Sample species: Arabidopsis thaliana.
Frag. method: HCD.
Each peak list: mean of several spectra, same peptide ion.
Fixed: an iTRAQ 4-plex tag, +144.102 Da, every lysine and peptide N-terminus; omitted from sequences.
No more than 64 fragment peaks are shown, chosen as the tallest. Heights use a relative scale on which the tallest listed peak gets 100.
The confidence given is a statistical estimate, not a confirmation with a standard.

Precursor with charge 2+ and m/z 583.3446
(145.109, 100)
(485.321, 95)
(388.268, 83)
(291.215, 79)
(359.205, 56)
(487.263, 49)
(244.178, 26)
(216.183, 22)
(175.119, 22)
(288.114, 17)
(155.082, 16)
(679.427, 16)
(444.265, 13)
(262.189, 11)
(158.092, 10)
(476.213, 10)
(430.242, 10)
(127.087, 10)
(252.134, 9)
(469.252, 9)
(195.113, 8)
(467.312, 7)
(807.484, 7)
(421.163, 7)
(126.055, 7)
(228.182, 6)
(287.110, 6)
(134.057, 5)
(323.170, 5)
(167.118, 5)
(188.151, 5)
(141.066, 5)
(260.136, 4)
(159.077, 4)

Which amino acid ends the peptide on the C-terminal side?
It is lysine (K).

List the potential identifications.
VN[Deamidated]AGPPPPK
P(correct): 0.99
Alternatives: nothing close

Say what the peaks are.
291.22,y1
388.27,y2
485.32,y3
679.43,y5
807.48,y7
244.18,b1
359.21,b2
430.24,b3
487.26,b4
467.31,y3-18
469.25,b4-18
216.18,a1
127.09,int. GP-28
155.08,int. GP
167.12,int. PP-28
195.11,int. PP
252.13,int. GPP
323.17,int. AGPP
145.11,cleaved tag

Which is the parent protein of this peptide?
29 kDa ribonucleoprotein, chloroplastic (CP29A, Q43349), residues 172 to 180 (other genes whose proteins hold it: 1).

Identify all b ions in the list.
b1, b2, b3 and b4.

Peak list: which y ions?
y1, y2, y3, y5 and y7.